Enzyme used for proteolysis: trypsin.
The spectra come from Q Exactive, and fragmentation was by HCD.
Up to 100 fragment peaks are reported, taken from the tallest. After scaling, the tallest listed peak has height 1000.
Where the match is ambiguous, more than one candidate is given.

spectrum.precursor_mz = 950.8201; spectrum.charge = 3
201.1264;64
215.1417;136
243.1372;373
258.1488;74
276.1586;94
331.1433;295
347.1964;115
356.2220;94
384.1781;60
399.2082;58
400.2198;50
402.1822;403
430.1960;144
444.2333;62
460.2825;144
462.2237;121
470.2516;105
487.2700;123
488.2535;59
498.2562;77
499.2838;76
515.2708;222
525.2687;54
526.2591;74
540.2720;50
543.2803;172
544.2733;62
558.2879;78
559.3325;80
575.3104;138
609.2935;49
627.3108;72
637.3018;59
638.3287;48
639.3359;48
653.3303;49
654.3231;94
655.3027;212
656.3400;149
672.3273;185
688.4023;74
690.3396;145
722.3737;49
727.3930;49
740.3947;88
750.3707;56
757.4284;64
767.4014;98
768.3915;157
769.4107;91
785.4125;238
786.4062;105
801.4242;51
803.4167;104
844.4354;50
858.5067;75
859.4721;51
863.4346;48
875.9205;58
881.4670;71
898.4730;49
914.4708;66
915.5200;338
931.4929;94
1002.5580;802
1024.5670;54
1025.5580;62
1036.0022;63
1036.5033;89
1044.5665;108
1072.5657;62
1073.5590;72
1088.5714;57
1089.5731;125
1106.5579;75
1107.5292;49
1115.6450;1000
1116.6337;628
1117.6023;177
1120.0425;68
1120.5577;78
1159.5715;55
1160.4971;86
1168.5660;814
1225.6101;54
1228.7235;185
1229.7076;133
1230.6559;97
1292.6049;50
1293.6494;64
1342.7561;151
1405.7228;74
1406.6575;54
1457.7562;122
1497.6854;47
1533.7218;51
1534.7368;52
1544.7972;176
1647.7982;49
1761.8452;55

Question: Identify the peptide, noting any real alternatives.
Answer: SGWALPPAPHSYINEWLQIDLGEEK, 0.99

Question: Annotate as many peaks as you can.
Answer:
258.1488  y2-H2O
276.1586  y2
331.1433  b3
402.1822  b4
462.2237  y4
487.2700  a5
515.2708  b5
558.2879  y5-NH3
575.3104  y5
672.3273  y6-H2O
690.3396  y6
785.4125  y7-H2O
786.4062  y7-NH3
803.4167  y7
914.4708  y8-NH3
931.4929  y8
1036.0022  y17^2
1036.5033  y17^2 isotope
1044.5665  y9
1120.0425  y19^2
1159.5715  y20-H2O^2
1230.6559  y10

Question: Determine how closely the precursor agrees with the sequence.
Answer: The theoretical m/z is 950.8081, which gives an error of +12.6 ppm.

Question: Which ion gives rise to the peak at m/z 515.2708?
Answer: m/z 515.2708 is b5: the first 5 residues (SGWAL), charge 1+.

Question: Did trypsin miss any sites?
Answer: No.

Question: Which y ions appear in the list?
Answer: y2, y4, y5, y6, y7, y8, y9, y10, y17 and y19.